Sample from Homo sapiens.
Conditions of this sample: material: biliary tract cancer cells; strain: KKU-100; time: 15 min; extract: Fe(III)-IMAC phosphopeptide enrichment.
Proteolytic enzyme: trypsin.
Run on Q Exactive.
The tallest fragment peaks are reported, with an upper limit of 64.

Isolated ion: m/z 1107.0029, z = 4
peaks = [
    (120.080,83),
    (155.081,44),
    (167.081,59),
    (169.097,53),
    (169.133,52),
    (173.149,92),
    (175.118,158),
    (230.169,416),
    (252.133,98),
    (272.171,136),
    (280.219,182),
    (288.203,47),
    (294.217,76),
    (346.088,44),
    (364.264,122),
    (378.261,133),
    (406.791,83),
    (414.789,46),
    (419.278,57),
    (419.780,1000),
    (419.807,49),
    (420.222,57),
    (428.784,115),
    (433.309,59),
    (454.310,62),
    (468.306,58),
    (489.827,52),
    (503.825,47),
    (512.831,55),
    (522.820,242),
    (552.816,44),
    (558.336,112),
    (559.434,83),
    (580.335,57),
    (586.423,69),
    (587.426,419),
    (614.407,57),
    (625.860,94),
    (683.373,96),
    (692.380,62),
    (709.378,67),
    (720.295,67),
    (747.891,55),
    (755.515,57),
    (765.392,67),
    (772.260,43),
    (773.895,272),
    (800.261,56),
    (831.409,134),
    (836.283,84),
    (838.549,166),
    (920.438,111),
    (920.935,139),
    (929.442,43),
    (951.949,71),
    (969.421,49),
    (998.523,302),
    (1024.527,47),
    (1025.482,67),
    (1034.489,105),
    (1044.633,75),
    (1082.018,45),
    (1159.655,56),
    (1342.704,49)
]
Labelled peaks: {"175.118": "y1 +R", "288.203": "y2 +L", "558.336": "y5 +AAQ", "1044.633": "y7 +K[TMT6plex]E", "522.820": "y7^2+", "1159.655": "y8 +D", "580.335": "y8^2+", "709.378": "y10^2+ +EE", "773.895": "y11^2+ +E", "587.426": "b1 +[TMT6plex]-K[TMT6plex]", "294.217": "b1^2+", "755.515": "b3 +PA", "378.261": "b3^2+", "552.816": "b6^2+ +T[Phospho]PA", "969.421": "b13^2+", "838.549": "b4-H3PO4", "419.780": "b4-H3PO4^2+", "468.306": "b5-H3PO4^2+", "503.825": "b6-H3PO4^2+", "625.860": "b8-H3PO4^2+", "683.373": "b9-H3PO4^2+", "747.891": "b10-H3PO4^2+", "920.438": "b13-H3PO4^2+", "1034.489": "b15-H3PO4^2+", "559.434": "a1", "169.097": "internal-PA", "346.088": "internal-DDD", "120.080": "Imm-F", "230.169": "tag ion", "920.935": "b13-H3PO4^2+ iso1"}
Assignment: [TMT6plex]-K[TMT6plex]PAT[Phospho]PAEDDEDDDIDLFGS[Phospho]DNEEEDK[TMT6plex]EAAQLR (confidence 0.99)
Modifications: a TMT 6/10/11-plex tag on the N-terminus, a TMT 6/10/11-plex tag on K1, phosphorylation on T4, phosphorylation on S19 and a TMT 6/10/11-plex tag on K26
Chemical formula: C171[13C]12H287N42[15N]3O77P2
Calculated monoisotopic mass: 4423.9714 Da
Source protein: Elongation factor 1-delta (EEF1D, P29692)
Species: Homo sapiens